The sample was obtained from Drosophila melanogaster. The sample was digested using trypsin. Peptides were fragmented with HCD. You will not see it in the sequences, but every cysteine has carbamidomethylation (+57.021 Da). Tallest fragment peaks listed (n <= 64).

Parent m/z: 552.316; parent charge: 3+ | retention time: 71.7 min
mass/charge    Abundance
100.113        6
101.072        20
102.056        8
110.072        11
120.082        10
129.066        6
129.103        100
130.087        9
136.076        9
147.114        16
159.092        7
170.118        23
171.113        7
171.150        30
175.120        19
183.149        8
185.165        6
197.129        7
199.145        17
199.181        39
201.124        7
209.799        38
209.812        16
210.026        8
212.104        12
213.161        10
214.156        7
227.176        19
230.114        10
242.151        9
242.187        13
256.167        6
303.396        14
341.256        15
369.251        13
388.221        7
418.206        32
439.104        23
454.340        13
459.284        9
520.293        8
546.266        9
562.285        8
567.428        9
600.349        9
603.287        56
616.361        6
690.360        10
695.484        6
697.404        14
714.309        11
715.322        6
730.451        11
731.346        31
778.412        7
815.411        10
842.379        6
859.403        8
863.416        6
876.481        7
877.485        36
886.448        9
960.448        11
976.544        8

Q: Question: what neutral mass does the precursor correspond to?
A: Neutral mass: 1653.926 Da; formula: (m/z − 1.00728) × 3.

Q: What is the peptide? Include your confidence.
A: IKVLLQTQQGQGGER
Posterior probability: 99%

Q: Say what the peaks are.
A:
imm. Q 101.072
imm. E 102.056
y1 175.120
b2 242.187
b3 341.256
y4 418.206
b4 454.340
y5 546.266
b5 567.428
y6 603.287
b6 695.484
y7 731.346
y8-NH3 842.379
y8 859.403
y9 960.448

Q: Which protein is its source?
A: Congested-like trachea protein (colt, Q9VQG4), residues 139 to 153.

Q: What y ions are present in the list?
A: y1, y4, y5, y6, y7, y8 and y9.